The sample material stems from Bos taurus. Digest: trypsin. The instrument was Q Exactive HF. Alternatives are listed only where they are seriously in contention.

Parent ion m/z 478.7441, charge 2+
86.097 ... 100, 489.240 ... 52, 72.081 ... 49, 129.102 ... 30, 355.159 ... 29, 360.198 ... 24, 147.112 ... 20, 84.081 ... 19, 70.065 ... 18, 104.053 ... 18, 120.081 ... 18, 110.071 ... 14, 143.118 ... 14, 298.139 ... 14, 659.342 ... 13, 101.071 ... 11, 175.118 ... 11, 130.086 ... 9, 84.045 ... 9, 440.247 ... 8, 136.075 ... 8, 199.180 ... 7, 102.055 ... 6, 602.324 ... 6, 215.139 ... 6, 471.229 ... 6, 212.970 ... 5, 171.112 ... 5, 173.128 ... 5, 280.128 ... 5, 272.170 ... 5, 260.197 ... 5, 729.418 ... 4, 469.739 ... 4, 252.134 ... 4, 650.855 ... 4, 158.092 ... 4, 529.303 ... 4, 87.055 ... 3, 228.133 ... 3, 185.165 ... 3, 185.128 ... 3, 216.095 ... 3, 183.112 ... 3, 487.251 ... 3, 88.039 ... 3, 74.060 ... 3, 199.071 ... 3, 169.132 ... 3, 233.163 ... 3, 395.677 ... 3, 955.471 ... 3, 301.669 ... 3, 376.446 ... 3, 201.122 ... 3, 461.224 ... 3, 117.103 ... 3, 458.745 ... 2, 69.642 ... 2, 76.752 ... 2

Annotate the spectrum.
ion	m/z
y1 +R	175.12
y4 +GGA	360.20
y5 +E	489.24
y6 +I	602.32
y6(2+)	301.67
y7 +G	659.34
b2 +[-17.0265]-QS	199.07
b3 +V	298.14
b4 +G	355.16
y1-NH3	158.09
y5-H2O	471.23
b3-H2O	280.13
a1	84.05
parent-H2O(2+)	469.74
int GI-CO	143.12
int GI	171.11
imm. V	72.08
imm. L/I	86.10
imm. Q	101.07
imm. E	102.06

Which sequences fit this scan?
[-17.0265]-QSVGIEGGAR - 99%

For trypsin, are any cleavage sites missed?
It has none.

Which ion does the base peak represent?
Assignment for m/z 86.097: imm. L/I, i.e. the immonium ion of leucine or isoleucine.